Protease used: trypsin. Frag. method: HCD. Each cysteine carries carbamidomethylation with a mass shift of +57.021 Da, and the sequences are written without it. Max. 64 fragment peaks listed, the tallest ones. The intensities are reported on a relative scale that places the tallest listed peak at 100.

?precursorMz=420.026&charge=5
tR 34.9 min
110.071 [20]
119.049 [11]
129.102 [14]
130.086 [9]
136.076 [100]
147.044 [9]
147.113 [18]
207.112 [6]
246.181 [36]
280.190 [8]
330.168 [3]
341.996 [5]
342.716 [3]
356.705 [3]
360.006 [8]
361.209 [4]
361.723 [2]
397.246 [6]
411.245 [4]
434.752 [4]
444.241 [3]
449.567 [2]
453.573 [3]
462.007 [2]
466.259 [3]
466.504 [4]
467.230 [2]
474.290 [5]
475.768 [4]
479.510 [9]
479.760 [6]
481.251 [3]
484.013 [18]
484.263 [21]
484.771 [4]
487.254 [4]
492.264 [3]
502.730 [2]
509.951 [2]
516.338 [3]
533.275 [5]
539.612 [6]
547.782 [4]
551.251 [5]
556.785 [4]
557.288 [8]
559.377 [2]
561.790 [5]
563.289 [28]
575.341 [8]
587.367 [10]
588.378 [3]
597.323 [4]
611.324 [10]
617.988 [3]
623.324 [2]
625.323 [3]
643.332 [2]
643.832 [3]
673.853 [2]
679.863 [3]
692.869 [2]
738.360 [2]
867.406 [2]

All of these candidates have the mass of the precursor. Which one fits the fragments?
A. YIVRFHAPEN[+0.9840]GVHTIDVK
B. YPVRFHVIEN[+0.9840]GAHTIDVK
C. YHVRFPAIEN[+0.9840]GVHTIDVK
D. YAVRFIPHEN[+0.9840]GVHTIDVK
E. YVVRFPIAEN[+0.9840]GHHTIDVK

YAVRFIPHEN[+0.9840]GVHTIDVK, labeled D.

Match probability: 0.99
Marked peaks: 136.076 imm Y, 246.181 y2, 484.263 b8-NH3^2+, 110.071 imm H, 147.113 y1, 129.102 y1-H2O, 130.086 y1-NH3, 557.288 b9^2+, 575.341 y5, 207.112 a2, 474.290 y4, 361.209 y3, 487.254 y13^3+, 556.785 y10^2+, 434.752 y8^2+, 547.782 y10-H2O^2+, 643.832 b11^2+ iso1, 492.264 y9^2+, 625.323 y11^2+, 356.705 y6^2+, 330.168 internal-TID, 449.567 y12^3+, 643.332 b11^2+